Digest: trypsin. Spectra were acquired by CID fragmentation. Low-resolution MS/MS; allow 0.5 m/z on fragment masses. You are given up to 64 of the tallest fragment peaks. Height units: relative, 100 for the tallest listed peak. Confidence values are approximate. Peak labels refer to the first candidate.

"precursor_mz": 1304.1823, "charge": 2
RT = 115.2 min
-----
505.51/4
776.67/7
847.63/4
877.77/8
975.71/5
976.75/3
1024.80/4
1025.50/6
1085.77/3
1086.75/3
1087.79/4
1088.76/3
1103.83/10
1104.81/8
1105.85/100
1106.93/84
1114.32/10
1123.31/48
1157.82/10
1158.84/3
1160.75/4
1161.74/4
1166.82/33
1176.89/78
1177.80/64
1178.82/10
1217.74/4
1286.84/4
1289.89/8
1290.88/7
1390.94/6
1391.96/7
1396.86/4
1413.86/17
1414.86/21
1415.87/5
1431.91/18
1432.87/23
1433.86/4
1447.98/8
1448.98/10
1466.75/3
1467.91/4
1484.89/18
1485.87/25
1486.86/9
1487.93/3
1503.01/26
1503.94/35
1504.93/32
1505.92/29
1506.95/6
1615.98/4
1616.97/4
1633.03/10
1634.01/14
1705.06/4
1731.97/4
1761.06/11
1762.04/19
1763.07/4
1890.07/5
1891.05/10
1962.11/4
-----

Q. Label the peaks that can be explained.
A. 505.51 y2, 776.67 y5, 877.77 y6, 1105.85 y8, 1176.89 y9, 1289.89 y10, 1390.94 y11, 1447.98 y12, 1633.03 y14, 1761.06 y16, 1890.07 y17, 1024.80 y19++, 847.63 b8, 975.71 b10, 1103.83 b11, 1160.75 b12, 1217.74 b13, 1431.91 b15, 1503.01 b16, 1087.79 y8-H2O, 1615.98 y14-NH3, 1085.77 b11-H2O, 1086.75 b11-NH3, 1413.86 b15-H2O, 1414.86 b15-NH3, 1484.89 b16-H2O, 1485.87 b16-NH3, 1962.11 a21, 976.75 b10 isotope, 1104.81 b11 isotope, 1106.93 y8 isotope, 1161.74 b12 isotope, 1177.80 y9 isotope, 1415.87 b15-NH3 isotope, 1486.86 b16-NH3 isotope, 1616.97 y14-NH3 isotope

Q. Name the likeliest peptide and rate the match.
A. YLSPVSAEGAQGGTIAPMTGTIEK(+229.16)
Posterior probability: 99%
Close rivals: none close

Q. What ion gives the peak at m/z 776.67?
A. The peak at m/z 776.67 is assigned to y5, which represents the last 5 residues (GTIEK), charge 1+.

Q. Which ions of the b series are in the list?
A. b8, b10, b11, b12, b13, b15 and b16.